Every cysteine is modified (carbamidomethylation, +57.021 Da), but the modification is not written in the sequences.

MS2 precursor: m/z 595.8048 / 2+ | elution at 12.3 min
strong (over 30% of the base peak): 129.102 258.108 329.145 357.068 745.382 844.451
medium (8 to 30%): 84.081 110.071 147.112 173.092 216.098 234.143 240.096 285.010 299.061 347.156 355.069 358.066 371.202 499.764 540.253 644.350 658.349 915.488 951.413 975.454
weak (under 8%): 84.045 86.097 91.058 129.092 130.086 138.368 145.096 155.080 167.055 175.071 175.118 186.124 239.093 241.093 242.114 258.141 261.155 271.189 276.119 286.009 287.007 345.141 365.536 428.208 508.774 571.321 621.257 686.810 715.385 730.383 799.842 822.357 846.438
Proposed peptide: SSTAVSSSLHSK - 99%
Modifications: none
Error: +1.0 ppm
Cleavages seen: 9 of 11
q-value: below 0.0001
Organism: Nasonia vitripennis
Order not fixed by the main ion series: S8-L9
Peak labels: 147.112: y1; 234.143: y2; 371.202: y3; 571.321: y5; 658.349: y6; 745.382: y7; 844.451: y8; 915.488: y9; 508.774: y10²⁺; 175.071: b2; 276.119: b3; 347.156: b4; 129.102: y1-H2O; 130.086: y1-NH3; 499.764: y10-H2O²⁺; 258.108: b3-H2O; 329.145: b4-H2O; 428.208: b5-H2O; 145.096: int TA-CO; 155.080: int TA-H2O; 173.092: int TA; 84.081: imm(K-NH3); 86.097: imm(L/I); 110.071: imm(H)

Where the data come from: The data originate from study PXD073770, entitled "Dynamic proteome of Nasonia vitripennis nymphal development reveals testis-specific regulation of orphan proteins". Biological source: Nasonia vitripennis. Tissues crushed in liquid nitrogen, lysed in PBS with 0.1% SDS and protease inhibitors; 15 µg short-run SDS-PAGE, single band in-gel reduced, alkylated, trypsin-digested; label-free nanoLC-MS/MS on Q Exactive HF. Digest: trypsin. Measured on Q Exactive HF.